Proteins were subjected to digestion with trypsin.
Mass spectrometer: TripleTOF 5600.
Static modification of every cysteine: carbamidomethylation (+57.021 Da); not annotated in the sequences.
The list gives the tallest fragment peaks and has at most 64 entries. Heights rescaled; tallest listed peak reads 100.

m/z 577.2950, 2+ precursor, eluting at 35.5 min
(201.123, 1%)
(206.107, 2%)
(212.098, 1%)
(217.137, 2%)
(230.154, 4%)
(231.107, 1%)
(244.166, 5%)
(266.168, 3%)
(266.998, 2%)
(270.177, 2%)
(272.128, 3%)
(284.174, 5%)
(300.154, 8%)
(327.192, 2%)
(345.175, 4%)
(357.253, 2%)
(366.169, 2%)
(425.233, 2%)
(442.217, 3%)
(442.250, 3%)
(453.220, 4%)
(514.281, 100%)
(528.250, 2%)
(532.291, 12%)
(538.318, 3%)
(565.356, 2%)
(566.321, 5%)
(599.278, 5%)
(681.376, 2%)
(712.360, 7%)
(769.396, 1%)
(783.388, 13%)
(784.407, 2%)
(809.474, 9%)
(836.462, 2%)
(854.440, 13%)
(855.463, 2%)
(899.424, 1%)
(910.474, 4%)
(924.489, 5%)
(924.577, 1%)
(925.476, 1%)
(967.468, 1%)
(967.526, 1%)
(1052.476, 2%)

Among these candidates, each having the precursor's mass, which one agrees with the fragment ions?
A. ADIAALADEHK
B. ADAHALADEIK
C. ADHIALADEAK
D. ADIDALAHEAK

Which one? A, ADIAALADEHK.

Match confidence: near certain
Fragment matches: 284.174 = y2, 528.250 = y4, 599.278 = y5, 712.360 = y6, 783.388 = y7, 854.440 = y8, 967.526 = y9, 300.154 = b3